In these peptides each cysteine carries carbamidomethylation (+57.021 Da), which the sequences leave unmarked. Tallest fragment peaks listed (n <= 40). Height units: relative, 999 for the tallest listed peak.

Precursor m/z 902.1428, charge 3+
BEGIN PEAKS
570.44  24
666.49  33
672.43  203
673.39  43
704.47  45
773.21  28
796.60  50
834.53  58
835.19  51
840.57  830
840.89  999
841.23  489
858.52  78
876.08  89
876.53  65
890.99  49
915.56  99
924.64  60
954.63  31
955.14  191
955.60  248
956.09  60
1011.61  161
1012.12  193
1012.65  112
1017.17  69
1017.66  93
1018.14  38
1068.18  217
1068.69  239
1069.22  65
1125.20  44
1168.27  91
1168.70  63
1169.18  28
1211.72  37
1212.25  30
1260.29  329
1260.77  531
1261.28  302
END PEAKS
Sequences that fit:
1. ANPSSLILSAVMLLEHIGWPEAAER (high)
Modified residues: none | Theoretical neutral mass: 2703.4054 Da | Precursor error: +0.4 ppm | Cleavages seen: 10 of 24 | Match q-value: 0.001 | Order taken from the database: A1-N2, S5-L6, S9-A10, V11-L13, L14-I17, P20-R25
Explained peaks: 840.89: y23+++; 1260.29: y23++; 1068.18: y19++; 672.43: y6; 955.14: y17++; 1011.61: y18++ or y9-NH3; 915.56: y8; 1168.27: y21++; 876.08: y15++; 858.52: y7; 1017.17: b19++; 796.60: b8; 704.47: y12++; 673.39: y6 M+1; 1211.72: y22++; 666.49: b7-NH3; 954.63: b10; 570.44: b6

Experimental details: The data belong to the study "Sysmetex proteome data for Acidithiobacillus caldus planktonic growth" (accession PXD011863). The biological source of the sample is Acidithiobacillus caldus. Conditions of this sample: material: planktonic cells. The protease here was trypsin. Instrument for these spectra: LTQ Orbitrap Elite. MS2 resolution: low (0.5 m/z tolerance).